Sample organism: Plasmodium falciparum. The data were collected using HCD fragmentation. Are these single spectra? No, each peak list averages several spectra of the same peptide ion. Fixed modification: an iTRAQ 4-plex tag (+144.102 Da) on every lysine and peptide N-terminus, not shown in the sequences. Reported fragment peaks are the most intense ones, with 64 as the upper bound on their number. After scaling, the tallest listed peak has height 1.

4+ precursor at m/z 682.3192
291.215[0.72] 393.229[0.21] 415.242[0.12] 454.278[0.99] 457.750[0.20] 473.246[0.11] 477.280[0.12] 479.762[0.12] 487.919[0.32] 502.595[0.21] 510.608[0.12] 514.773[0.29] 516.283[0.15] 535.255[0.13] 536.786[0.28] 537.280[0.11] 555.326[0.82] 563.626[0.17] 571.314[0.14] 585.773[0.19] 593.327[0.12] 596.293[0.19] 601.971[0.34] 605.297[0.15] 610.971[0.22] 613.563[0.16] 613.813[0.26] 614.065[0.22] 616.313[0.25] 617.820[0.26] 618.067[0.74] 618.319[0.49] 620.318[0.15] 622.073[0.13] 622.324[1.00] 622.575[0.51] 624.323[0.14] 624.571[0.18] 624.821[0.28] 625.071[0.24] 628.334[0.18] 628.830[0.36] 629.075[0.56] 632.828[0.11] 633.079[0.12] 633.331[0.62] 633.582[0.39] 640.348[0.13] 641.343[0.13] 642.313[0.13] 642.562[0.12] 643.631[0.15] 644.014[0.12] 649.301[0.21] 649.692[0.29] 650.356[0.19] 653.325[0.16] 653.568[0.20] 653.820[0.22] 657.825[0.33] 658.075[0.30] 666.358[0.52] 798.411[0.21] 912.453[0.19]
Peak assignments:
291.215 → y1
415.242 → b5-H3PO4^2
454.278 → y2
479.762 → b6-H3PO4^2
536.786 → b7-H3PO4^2
537.280 → b7-H3PO4^2 isotope
555.326 → y3
585.773 → b7^2
593.327 → b8-H3PO4^2
616.313 → y9-H3PO4^2
642.313 → b8^2
657.825 → precursor-H3PO4^4
658.075 → precursor-H3PO4^4 isotope
666.358 → y4-NH3
798.411 → y5
912.453 → y6
Matches: {"KTS(ph)QNENINHS(ph)LNDQTYK": "75%", "KT(ph)SQNENINHS(ph)LNDQTYK": "25%"}
The peaks do not settle the modification site.